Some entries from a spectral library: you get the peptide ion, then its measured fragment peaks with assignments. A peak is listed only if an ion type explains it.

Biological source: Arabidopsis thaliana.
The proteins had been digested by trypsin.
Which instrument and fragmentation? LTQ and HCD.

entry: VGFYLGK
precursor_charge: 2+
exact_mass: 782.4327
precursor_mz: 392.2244
productMz: [684.37, 317.22, 204.13, 187.11, 147.11, 136.08, 130.09, 129.10, 120.08]
I: [24, 16, 25, 9, 33, 50, 16, 34, 100]
annotation: ["y6+", "y3+", "y2+", "y2-NH3+", "y1+", "Y immonium", "y1-NH3+", "a2+", "F immonium"]
Assignment confidence: 0.95

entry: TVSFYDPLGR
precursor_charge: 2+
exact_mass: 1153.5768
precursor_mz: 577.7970
productMz: [954.47, 867.44, 720.37, 557.30, 442.28, 425.25, 417.21, 288.16, 270.14, 235.11, 207.11, 201.12, 183.11, 175.12, 173.13, 171.11, 143.12, 136.08, 120.08]
I: [37, 6, 14, 7, 52, 4, 6, 6, 6, 8, 15, 34, 3, 12, 100, 4, 5, 24, 22]
annotation: ["y8+", "y7+", "y6+", "y5+", "y4+", "y4-NH3+", "b4-H2O+", "b3+", "b3-H2O+", "internal SF", "internal SF-CO", "b2+", "b2-H2O+", "y1+", "a2+", "internal LG", "internal LG-CO", "Y immonium", "F immonium"]
Assignment confidence: 0.99

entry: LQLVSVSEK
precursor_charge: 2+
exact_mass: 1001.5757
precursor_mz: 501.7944
productMz: [872.48, 761.44, 648.36, 549.29, 436.25, 363.19, 355.23, 327.24, 276.15, 242.15, 225.12, 214.15, 147.11, 130.09, 129.10, 102.06, 101.07]
I: [15, 67, 30, 37, 20, 36, 32, 12, 11, 100, 27, 11, 91, 40, 73, 13, 17]
annotation: ["y8-NH3+", "y7+", "y6+", "y5+", "y8-H2O++", "y3+", "b3+", "a3+", "y2+", "b2+", "b2-NH3+", "a2+", "y1+", "y1-NH3+", "y1-H2O+", "E immonium", "Q immonium"]
Assignment confidence: 0.99